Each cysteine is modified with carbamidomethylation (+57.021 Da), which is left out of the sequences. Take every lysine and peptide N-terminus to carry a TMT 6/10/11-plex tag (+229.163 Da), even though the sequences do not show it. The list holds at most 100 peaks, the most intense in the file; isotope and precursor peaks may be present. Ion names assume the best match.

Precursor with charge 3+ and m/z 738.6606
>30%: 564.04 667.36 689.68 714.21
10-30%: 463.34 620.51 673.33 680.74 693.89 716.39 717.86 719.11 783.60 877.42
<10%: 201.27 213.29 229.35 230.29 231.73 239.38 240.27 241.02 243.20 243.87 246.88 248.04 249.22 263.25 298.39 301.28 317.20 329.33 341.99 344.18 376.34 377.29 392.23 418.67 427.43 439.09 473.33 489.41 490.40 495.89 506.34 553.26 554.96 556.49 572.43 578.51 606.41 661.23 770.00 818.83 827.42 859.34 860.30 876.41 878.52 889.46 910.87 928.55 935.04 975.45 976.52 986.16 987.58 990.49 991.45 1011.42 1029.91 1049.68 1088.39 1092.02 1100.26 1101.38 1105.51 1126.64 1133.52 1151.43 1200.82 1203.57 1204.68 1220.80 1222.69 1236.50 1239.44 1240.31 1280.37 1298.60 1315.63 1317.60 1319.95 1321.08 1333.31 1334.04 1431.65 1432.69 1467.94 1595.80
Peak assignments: 376.34 = y1, 463.34 = y2, 578.51 = y3, 860.30 = y5, 975.45 = y6, 1088.39 = y7, 716.39 = y10 2+, 783.60 = b5, 392.23 = b5 2+, 506.34 = b7 2+, 564.04 = b8 2+, 620.51 = b9 2+, 818.83 = b12 2+, 876.41 = b13 2+, 877.42 = y6-H3PO4, 990.49 = y7-H3PO4, 495.89 = y7-H3PO4 2+, 1105.51 = y8-H3PO4, 717.86 = y11-H3PO4 2+, 554.96 = b8-H2O 2+, 770.00 = b12-H3PO4 2+, 827.42 = b13-H3PO4 2+, 910.87 = b14-H2O 2+, 667.36 = y10-H3PO4 2+ or y9 2+, 377.29 = y1 iso1, 878.52 = y6-H3PO4 iso1, 976.52 = y6 iso1, 991.45 = y7-H3PO4 iso1
Putative peptide: EGHETPMDIDS(+79.97)DDSK
How sure: secure, 99%
Next best: nothing close
Modified residues: phosphorylation on S11; Molecular formula: C82[13C]8H143N20[15N]2O38PS; Theoretical neutral mass: 2212.9601 Da; Precursor mass error: -0.1 ppm; Intensity explained: 44%; Backbone bonds with an ion: 8 of 14; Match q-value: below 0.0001; Protein match: E3 ubiquitin-protein ligase DTX3L (DTX3L, Q8TDB6); Position in protein: 522-536; Protein's organism: Homo sapiens; Measured neutral mass: 2212.960 Da; Order not fixed by the main ion series: E1-T5, P6-M7, S11-D12

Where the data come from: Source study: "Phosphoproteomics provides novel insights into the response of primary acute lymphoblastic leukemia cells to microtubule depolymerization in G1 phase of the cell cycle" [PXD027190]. Biological source: Homo sapiens. The sample: strain: ALL-5 primary acute lymphoblastic leukemia cells; material: cells (G1 phase, elutriated); health: acute lymphoblastic leukemia; medium: Iscove's Modified Dulbecco's Medium with supplements; extract: phosphopeptide enriched (TiO2 and Fe-NTA). Enzymatic digestion was performed using trypsin. Measurements were performed with Orbitrap Fusion Lumos as the instrument. Fragment tolerance: 0.5 m/z.